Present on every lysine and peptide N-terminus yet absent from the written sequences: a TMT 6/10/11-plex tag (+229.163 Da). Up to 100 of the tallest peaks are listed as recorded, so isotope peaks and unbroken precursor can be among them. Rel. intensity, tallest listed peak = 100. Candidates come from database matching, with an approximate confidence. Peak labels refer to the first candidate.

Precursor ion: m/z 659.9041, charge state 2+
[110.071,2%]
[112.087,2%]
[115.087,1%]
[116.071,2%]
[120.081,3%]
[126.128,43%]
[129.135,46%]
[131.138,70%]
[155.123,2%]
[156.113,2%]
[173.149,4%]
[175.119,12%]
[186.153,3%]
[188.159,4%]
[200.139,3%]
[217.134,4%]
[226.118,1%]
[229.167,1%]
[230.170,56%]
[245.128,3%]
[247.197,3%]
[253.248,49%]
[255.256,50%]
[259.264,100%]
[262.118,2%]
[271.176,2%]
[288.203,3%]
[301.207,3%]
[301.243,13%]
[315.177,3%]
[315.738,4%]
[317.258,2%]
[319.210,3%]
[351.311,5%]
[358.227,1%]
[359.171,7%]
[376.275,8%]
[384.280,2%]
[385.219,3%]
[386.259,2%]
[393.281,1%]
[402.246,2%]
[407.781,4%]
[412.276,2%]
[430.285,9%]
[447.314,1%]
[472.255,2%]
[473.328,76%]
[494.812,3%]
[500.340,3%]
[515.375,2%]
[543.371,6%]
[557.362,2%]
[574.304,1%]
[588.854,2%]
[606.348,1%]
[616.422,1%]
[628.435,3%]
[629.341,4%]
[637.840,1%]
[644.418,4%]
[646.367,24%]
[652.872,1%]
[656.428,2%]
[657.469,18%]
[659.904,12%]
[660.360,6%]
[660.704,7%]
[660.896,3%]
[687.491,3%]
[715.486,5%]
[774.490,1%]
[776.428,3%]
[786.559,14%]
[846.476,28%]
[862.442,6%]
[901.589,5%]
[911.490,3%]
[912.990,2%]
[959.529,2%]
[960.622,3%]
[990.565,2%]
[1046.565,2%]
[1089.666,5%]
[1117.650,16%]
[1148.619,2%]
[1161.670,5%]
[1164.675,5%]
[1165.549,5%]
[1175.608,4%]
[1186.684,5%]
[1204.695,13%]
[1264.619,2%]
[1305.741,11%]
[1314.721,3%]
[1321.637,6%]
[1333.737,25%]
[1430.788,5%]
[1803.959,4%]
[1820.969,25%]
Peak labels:
* 376.275 = y1+ +K
* 473.328 = y2+ +P
* 776.428 = y5+ +TSD
* 990.565 = y7+ +TL
* 430.285 = b2+ +VT
* 543.371 = b3+ +L
* 644.418 = b4+ +T
* 846.476 = b6+ +SD
* 412.276 = b2-H2O+
* 301.243 = a1+
* 515.375 = a3+
* 616.422 = a4+
* 659.904 = parent++
* 230.170 = cleaved tag
* 126.128 = reporter
* 129.135 = reporter
* 131.138 = reporter
Assignment: VTLTSDPK, almost certain
PTMs: only the fixed ones | Precursor mass error: +2.0 ppm | Explained intensity: 40% | Bond coverage: 6 of 7 | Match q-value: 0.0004 | Residues the ladder does not order: S5-D6

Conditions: The sample was taken from Lathyrus oleraceus subsp. oleraceus. Sample conditions: material: seed protein isolate. Protease used: trypsin. MS/MS acquired on Q Exactive.